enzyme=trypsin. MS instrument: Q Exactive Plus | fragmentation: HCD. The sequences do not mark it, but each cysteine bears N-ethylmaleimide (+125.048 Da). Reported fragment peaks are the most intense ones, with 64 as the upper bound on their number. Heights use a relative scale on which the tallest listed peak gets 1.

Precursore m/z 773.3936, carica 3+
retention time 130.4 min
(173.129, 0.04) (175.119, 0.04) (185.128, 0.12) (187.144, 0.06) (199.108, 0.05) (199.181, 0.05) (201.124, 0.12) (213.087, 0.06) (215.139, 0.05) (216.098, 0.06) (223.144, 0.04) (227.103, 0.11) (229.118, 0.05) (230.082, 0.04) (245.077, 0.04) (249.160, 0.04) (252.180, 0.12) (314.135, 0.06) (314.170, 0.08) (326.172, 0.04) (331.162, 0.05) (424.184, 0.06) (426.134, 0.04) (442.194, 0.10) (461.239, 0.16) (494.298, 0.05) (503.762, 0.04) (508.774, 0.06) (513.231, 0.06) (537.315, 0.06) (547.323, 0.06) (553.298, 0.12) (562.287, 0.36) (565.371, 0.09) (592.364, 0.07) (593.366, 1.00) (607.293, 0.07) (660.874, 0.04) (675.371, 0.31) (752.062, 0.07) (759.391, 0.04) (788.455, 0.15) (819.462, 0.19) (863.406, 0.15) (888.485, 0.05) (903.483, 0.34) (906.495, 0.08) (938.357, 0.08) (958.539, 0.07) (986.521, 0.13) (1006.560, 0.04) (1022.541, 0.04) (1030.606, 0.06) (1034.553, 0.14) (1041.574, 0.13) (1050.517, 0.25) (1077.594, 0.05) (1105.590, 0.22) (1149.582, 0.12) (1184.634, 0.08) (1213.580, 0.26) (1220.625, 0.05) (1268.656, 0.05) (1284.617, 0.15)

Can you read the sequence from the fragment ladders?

The neutral mass calculated from the precursor m/z 773.3936 and charge 3+ is 2317.159 Da.

We read the y series from the C-terminus, starting from water plus a proton (19.018):
y1 185.128: +166.110 = R(+10.01)
y2 314.170: +129.042 = E
y3 461.239: +147.069 = F
y4 562.287: +101.048 = T
y5 675.371: +113.084 = L/I
y6 788.455: +113.084 = L/I
y7 903.483: +115.028 = D
y8 1050.517: +147.034 = M(+15.99)
y9 1213.580: +163.063 = Y
y10 1284.617: +71.037 = A
Delta (MH+ - last y): 1033.55 = a gap of unknown composition

b ions read from the N-terminal end; the starting point is a proton (1.007):
b 494.298: +493.291 = a gap of unknown composition
b 593.366: +99.068 = V
b 819.462: +226.096 = tentatively E + P, order unknown
b 906.495: +87.033 = S
b 1034.553: +128.058 = Q
b 1105.590: +71.037 = A
b 1268.656: +163.066 = Y

Sequence with mass gaps: {493.291}V{226.096}SQAYM(ox)DLLTFER(+10). I and L are not distinguished.

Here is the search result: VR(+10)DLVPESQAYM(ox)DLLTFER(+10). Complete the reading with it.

493.291: VR(+10)DL, 493.289 by calculation
226.096: PE, 226.095 by calculation
Peptide mass: 2317.153 Da (calculated).

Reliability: 99%
Fragment matches:
mz,ion
185.13,y1
187.14,LT-CO internal
199.11,PE-CO internal
201.12,DL-CO internal
215.14,LT internal
216.10,SQ internal
227.10,PE internal
229.12,DL internal
249.16,b2-NH3
314.14,PES internal
314.17,y2
326.17,VPE internal
426.13,YM(ox)D internal
442.19,PESQ internal
461.24,y3
494.30,b4
508.77,b9-H2O++
513.23,PESQA internal
553.30,b10++
562.29,y4
565.37,a5
593.37,b5
607.29,y9++
675.37,y5
752.06,precursor-CH4SO+++
788.46,y6
819.46,b7
863.41,y14++
888.49,b8-H2O
903.48,y7
906.50,b8
986.52,y8-CH4SO
1006.56,a9
1034.55,b9
1050.52,y8
1077.59,a10
1105.59,b10
1149.58,y9-CH4SO
1213.58,y9
1220.63,y10-CH4SO
1268.66,b11
1284.62,y10